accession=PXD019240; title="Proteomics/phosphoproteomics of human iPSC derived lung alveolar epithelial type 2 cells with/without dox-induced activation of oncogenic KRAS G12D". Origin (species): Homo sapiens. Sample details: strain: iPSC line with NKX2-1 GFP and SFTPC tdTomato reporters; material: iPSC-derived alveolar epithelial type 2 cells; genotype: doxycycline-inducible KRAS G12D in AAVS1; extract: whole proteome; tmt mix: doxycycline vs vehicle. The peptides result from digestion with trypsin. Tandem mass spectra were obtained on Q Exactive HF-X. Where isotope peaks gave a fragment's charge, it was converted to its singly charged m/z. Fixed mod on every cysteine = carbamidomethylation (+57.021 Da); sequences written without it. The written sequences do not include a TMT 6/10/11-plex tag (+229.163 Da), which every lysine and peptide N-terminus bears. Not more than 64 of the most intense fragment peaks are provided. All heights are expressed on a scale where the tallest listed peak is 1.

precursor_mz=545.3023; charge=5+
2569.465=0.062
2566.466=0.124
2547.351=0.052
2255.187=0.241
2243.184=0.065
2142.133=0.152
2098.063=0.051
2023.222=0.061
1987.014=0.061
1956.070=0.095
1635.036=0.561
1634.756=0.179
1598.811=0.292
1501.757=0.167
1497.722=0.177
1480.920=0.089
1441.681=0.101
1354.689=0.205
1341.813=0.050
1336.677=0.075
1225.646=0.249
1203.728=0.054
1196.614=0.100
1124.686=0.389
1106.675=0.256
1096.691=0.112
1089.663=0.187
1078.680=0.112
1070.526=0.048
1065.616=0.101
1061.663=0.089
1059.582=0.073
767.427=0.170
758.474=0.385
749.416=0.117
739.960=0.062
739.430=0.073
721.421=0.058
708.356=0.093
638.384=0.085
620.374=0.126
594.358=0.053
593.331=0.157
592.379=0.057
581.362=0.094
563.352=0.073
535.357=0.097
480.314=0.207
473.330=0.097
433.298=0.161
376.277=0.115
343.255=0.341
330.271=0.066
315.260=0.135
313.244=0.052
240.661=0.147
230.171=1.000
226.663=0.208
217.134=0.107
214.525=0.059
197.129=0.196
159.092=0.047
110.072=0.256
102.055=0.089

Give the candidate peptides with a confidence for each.
IHTGEKPFECKDCGK [confident]

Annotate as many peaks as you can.
m/z 102.055: immonium E
m/z 110.072: immonium H
m/z 230.171: tag ion
m/z 240.661: b2(2+)
m/z 315.260: a1
m/z 343.255: b1
m/z 376.277: y1
m/z 433.298: y2
m/z 480.314: b2
m/z 563.352: b3-H2O
m/z 581.362: b3
m/z 593.331: y3
m/z 620.374: b4-H2O
m/z 638.384: b4
m/z 708.356: y4
m/z 739.430: a5
m/z 767.427: b5
m/z 1065.616: y5
m/z 1096.691: a6
m/z 1106.675: b6-H2O
m/z 1124.686: b6
m/z 1203.728: b7-H2O
m/z 1225.646: y6
m/z 1336.677: y7-H2O
m/z 1354.689: y7
m/z 1501.757: y8
m/z 1598.811: y9
m/z 1956.070: y10
m/z 2142.133: y12
m/z 2243.184: y13

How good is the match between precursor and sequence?
With a calculated m/z of 545.3024, the error comes to -0.1 ppm.